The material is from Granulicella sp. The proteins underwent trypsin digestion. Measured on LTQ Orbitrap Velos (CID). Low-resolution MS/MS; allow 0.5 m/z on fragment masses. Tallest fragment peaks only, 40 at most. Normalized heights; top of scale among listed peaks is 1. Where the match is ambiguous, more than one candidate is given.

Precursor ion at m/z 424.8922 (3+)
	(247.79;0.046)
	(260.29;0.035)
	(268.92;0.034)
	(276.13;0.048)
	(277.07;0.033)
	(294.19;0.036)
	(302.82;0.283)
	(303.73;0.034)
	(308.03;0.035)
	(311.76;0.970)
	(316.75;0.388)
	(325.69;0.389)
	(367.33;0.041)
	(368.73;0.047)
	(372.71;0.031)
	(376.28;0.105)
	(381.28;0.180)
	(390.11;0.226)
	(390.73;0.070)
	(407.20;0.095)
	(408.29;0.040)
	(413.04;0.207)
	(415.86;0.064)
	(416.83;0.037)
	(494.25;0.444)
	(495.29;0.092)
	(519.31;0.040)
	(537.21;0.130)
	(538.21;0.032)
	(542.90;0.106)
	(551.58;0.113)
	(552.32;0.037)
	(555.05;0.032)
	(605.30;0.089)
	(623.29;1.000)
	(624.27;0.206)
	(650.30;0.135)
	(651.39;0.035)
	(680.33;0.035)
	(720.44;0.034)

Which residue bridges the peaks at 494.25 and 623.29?
Peak-to-peak difference 129.04; matches glutamate (E), residue mass 129.04.

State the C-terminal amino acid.
K (lysine).

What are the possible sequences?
{"AVHQTLEAFEK": "99%"}

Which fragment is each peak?
276.13	y2
316.75	b6-H2O^2+
325.69	b6^2+
368.73	y6^2+
381.28	b7-H2O^2+
390.11	b7^2+
494.25	y4
495.29	y4 isotope
537.21	b5
538.21	b5 isotope
542.90	y9-H2O^2+
551.58	y9^2+
605.30	y5-H2O
623.29	y5
624.27	y5 isotope
650.30	b6
651.39	b6 isotope

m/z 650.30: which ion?
Peak m/z 650.30 -> b6: the first 6 residues (AVHQTL), charge 1+.

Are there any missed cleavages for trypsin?
No missed cleavages.